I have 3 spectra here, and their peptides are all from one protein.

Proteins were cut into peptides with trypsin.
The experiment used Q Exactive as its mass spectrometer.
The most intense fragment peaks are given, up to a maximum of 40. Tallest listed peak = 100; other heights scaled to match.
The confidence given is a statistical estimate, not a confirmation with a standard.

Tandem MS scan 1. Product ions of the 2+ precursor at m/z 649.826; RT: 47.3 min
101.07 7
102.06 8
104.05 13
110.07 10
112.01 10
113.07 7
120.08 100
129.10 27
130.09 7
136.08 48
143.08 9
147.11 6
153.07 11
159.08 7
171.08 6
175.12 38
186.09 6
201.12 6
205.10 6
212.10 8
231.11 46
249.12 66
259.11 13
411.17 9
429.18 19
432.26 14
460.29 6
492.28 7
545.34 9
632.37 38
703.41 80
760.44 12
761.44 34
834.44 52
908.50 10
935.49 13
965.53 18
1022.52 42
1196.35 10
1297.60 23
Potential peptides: {"EFSTMASLASVR": "99%"}
Ions assigned:
| m/z | ion |
|---|---|
| 102.06 | a1 |
| 104.05 | imm(M) |
| 120.08 | imm(F) |
| 159.08 | internal AS |
| 175.12 | y1 |
| 201.12 | internal SL |
| 249.12 | a2 |
| 259.11 | b2-18 |
| 432.26 | y4 |
| 545.34 | y5 |
| 632.37 | y6 |
| 703.41 | y7 |
| 834.44 | y8 |
| 935.49 | y9 |
| 1022.52 | y10 |

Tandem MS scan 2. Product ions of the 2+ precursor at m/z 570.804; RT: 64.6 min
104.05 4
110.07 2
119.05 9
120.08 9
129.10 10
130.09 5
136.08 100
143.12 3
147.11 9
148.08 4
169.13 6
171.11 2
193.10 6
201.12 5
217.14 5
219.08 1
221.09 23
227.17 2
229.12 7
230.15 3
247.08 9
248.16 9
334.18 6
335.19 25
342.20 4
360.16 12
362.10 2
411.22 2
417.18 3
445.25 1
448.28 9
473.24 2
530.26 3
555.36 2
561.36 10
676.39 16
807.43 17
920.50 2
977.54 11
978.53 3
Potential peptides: {"YGLMDLLSTK": "99%"}
Ions assigned:
| m/z | ion |
|---|---|
| 104.05 | imm(M) |
| 129.10 | y1-18 |
| 130.09 | y1-17 |
| 136.08 | imm(Y) |
| 143.12 | internal GL-28 |
| 147.11 | y1 |
| 171.11 | internal GL |
| 193.10 | a2 |
| 201.12 | internal LS |
| 219.08 | internal MD-28 |
| 221.09 | b2 |
| 227.17 | internal LL |
| 229.12 | internal DL |
| 230.15 | y2-18 |
| 247.08 | internal MD |
| 248.16 | y2 |
| 334.18 | b3 |
| 335.19 | y3 |
| 342.20 | internal DLL |
| 360.16 | internal LMD |
| 417.18 | internal GLMD |
| 448.28 | y4 |
| 473.24 | internal LMDL |
| 561.36 | y5 |
| 676.39 | y6 |
| 807.43 | y7 |
| 977.54 | y9 |

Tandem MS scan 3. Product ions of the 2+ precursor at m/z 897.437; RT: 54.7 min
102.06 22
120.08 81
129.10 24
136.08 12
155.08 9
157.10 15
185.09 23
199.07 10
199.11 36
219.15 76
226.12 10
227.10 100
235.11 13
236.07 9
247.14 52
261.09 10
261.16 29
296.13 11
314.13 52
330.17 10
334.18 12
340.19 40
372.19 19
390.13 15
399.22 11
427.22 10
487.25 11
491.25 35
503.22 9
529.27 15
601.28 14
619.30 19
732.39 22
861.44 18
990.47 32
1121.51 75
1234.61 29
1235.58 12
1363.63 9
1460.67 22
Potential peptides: {"VFSPEIMEELQTENK": "99%"}
Ions assigned:
| m/z | ion |
|---|---|
| 102.06 | imm(E) |
| 120.08 | imm(F) |
| 129.10 | y1-18 |
| 157.10 | internal SP-28 |
| 185.09 | internal SP |
| 199.11 | internal PE-28 |
| 219.15 | a2 |
| 227.10 | internal PE |
| 235.11 | internal FS |
| 247.14 | b2 |
| 261.09 | internal ME |
| 261.16 | y2 |
| 296.13 | internal SPE-18 |
| 314.13 | internal SPE |
| 334.18 | b3 |
| 340.19 | internal PEI |
| 372.19 | y3-18 |
| 390.13 | internal MEE |
| 427.22 | internal SPEI |
| 491.25 | y4 |
| 503.22 | internal EIME |
| 619.30 | y5 |
| 732.39 | y6 |
| 861.44 | y7 |
| 990.47 | y8 |
| 1121.51 | y9 |
| 1234.61 | y10 |
| 1363.63 | y11 |
| 1460.67 | y12 |

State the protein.
Oligoendopeptidase F (TPE_0617, S5ZYI4, Treponema pedis).

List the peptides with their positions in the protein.
EFSTMASLASVR (61-72), VFSPEIMEELQTENK (134-148), YGLMDLLSTK (324-333).

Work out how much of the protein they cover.
Covered residues: 37/576 (6%).